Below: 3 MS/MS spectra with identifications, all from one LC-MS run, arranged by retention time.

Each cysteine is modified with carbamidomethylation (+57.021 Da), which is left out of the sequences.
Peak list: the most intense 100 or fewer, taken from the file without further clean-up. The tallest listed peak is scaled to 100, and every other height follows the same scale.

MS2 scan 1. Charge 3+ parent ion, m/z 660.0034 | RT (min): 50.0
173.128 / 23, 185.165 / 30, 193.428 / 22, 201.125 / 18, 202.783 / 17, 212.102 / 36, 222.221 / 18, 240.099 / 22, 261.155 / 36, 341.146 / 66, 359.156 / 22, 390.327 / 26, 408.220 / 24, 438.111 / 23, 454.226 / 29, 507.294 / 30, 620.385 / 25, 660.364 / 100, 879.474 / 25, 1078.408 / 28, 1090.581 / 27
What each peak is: y(2) +NK (261.155) | y(3) +F (408.220) | y(4) +V (507.294) | y(5) +I (620.385) | y(7) +CV (879.474) | y(9) +PN (1090.581) | b(3) +[Acetyl]-SQT (359.156) | b(2)-H2O (240.099) | b(3)-H2O (341.146) | b(4)-H2O (454.226) | internal-SL-CO (173.128) | internal-SL (201.125) | internal-PN (212.102)
Sequence: [Acetyl]-SQTITSLDPNCVIVFNK
Confidence: 0.90
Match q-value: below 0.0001; Precursor neutral mass: 1976.988 Da; Residues whose order the peaks leave open: S1-T3, I4-D8, P9-N10, C11-V12, N16-K17

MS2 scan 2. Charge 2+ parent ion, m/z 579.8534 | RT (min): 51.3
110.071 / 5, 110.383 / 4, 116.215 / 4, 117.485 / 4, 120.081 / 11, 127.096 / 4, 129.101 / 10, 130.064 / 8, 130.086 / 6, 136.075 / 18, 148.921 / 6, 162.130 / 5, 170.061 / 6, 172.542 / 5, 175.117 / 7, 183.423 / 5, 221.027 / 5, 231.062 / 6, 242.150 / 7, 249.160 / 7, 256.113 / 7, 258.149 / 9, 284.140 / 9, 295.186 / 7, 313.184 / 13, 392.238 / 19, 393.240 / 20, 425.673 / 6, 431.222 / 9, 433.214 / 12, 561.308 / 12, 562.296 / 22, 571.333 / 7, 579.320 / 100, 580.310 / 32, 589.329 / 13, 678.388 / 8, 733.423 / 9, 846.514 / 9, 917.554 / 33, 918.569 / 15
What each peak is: y(1) +R (175.117) | y(6) (733.423) | y(7) +I (846.514) | y(8) +A (917.554) | b(2) +IQ (242.150) | b(3) +A (313.184) | p-NH3++ (571.333) | imm. F (120.081)
Sequence: IQAILANFLR
Confidence: 0.90
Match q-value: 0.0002; Precursor neutral mass: 1157.692 Da; Residues whose order the peaks leave open: I1-Q2, L5-L9

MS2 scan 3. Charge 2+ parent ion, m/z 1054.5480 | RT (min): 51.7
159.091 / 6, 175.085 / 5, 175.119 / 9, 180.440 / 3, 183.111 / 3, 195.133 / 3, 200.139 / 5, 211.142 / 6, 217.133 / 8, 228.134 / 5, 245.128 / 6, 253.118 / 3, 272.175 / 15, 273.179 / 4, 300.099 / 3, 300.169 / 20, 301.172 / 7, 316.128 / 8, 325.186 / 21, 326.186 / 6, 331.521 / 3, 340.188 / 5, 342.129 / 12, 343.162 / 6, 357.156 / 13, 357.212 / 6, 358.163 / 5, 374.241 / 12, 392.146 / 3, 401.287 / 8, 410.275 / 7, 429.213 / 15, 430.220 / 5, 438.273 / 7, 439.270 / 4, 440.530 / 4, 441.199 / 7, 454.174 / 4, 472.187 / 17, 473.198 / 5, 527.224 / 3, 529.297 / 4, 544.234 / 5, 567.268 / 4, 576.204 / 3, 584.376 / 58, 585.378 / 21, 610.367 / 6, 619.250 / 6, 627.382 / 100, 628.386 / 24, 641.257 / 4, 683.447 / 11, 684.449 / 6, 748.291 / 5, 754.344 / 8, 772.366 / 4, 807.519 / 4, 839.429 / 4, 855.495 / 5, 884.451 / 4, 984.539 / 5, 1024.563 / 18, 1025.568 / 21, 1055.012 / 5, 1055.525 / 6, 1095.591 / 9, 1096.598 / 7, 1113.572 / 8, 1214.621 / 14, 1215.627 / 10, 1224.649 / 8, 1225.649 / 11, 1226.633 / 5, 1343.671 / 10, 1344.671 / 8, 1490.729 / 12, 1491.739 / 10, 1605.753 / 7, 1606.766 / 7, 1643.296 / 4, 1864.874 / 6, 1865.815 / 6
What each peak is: y(3) +NIK (374.241) | y(5) +PI (584.376) | y(6) +V (683.447) | y(9) +PED (1024.563) | y(10) +A (1095.591) | y(11) +E (1224.649) | b(2) +IW (300.169) | b(3) +E (429.213) | b(7) (884.451) | y(3)-NH3 (357.212) | b(6)-NH3 (754.344) | a(2) (272.175) | internal-PIN (325.186) | internal-PED (342.129) | internal-LDN (343.162) | internal-ELD (358.163) | internal-PINI (438.273) | internal-PEDV (441.199) | imm. W (159.091) | a(2) M+1 (273.179) | b(2) M+1 (301.172) | internal-PIN M+1 (326.186) | b(3) M+1 (430.220) | y(5) M+1 (585.378) | y(6) M+1 (684.449) | y(9) M+1 (1025.568) | y(10) M+1 (1096.598) | y(11) M+1 (1225.649)
Sequence: IWELDNIEAPEDVPINIK
Confidence: 0.90
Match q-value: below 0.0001; Precursor neutral mass: 2107.081 Da; Residues whose order the peaks leave open: I1-W2, L4-I7, P10-D12, P14-I15, N16-K18

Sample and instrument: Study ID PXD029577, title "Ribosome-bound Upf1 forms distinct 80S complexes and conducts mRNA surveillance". The sample is from Saccharomyces cerevisiae. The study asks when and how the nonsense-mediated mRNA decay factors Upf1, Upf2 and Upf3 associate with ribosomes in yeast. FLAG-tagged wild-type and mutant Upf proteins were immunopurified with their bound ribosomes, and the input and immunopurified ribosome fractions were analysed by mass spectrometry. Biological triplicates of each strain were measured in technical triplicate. RNase I-digested lysates; anti-FLAG immunopurification of ribosomes; sucrose cushion pelleting; short SDS-PAGE, in-gel trypsin digestion; nanoLC C18 reversed-phase, 60 min gradient; data-dependent HCD MS/MS on Orbitrap Fusion Lumos or Q Exactive. Recorded for this sample: method: Orbitrap Fusion Lumos, C-terminal FLAG tag dataset. The protease used was trypsin.